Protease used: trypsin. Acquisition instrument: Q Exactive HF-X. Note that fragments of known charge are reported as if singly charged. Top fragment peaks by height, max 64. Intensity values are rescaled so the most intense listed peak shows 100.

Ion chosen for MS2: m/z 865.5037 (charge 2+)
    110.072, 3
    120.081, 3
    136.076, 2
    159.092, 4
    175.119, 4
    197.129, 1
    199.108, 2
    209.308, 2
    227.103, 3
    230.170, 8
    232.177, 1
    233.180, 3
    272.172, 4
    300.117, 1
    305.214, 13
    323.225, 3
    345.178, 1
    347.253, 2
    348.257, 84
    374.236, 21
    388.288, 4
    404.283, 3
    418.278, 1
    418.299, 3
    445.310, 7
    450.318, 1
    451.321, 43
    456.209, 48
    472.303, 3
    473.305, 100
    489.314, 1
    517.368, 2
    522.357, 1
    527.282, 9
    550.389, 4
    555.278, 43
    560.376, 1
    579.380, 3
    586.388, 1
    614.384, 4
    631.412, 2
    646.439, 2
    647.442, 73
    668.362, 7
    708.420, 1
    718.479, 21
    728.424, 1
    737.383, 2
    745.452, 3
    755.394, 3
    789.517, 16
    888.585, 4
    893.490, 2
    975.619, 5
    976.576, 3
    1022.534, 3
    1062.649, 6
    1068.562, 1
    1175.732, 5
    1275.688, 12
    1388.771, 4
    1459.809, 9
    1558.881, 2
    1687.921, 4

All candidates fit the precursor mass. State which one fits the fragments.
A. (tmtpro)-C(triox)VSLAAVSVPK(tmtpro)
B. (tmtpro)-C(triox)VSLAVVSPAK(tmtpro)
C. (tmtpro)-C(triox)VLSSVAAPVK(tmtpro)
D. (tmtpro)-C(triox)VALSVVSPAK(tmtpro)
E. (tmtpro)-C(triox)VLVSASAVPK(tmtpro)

(tmtpro)-C(triox)VLSSVAAPVK(tmtpro), choice C.

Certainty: highly likely, 90%
Peak annotations:
- 451.32: y1 +K(tmtpro)
- 550.39: y2 +V
- 647.44: y3 +P
- 718.48: y4 +A
- 789.52: y5 +A
- 888.59: y6 +V
- 975.62: y7 +S
- 1062.65: y8 +S
- 1175.73: y9 +L
- 456.21: b1 +(tmtpro)-C(triox)
- 555.28: b2 +V
- 668.36: b3 +L
- 755.39: b4 +S
- 737.38: b4-H2O
- 527.28: a2
- 197.13: int. PV
- 345.18: int. SSVA
- 305.21: intact tag